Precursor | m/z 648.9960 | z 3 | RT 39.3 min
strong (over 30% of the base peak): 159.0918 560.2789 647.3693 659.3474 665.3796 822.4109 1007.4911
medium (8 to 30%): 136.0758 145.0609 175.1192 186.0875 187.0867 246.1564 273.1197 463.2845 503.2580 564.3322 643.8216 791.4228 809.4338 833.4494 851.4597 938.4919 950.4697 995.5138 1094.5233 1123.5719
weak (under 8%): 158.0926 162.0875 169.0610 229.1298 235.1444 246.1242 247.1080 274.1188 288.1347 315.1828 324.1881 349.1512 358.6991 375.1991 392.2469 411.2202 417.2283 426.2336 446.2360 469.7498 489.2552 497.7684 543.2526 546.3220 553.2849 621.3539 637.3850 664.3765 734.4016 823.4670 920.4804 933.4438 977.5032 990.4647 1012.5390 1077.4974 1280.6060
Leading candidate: [+304.2071]-SATTWSGQYVGGAEAR, probability 99%
PTMs: a TMTpro tag on the N-terminus; Monoisotopic mass: 1943.9662 Da; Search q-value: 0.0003; Precursor neutral mass: 1943.966 Da; Specificity: one end was not made by the enzyme; Residues the ladder does not order: none
Labelled peaks:
ion	m/z
immonium Y	136.0758
int(SG)	145.0609
y1-17	158.0926
immonium W	159.0918
y1	175.1192
int(GQ)	186.0875
y2-17	229.1298
int(WS-28)	246.1242
y2	246.1564
int(SGQ)	273.1197
int(WS)	274.1188
int(TW)	288.1347
int(GQY)	349.1512
y3	375.1991
b1	392.2469
y4	446.2360
b2	463.2845
y5	503.2580
y6-17	543.2526
b3-18	546.3220
y6	560.2789
b3	564.3322
a4	637.3850
b4-18	647.3693
y7	659.3474
b4	665.3796
y8	822.4109
a5	823.4670
b5-18	833.4494
b5	851.4597
b6-18	920.4804
y9-17	933.4438
b6	938.4919
y9	950.4697
b7-18	977.5032
y10-17	990.4647
b7	995.5138
y10	1007.4911
y11-17	1077.4974
y11	1094.5233
b8	1123.5719
y12	1280.6060

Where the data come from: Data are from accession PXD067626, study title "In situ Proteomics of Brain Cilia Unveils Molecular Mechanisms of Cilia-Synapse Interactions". Sample: Mus musculus. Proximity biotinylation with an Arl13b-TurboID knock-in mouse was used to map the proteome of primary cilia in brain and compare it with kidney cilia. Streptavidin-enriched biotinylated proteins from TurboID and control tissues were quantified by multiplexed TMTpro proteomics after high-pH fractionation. Conditions of this sample: extract: streptavidin-enriched biotinylated proteins; fraction: fraction 6. Digestion enzyme: trypsin. These are HCD spectra.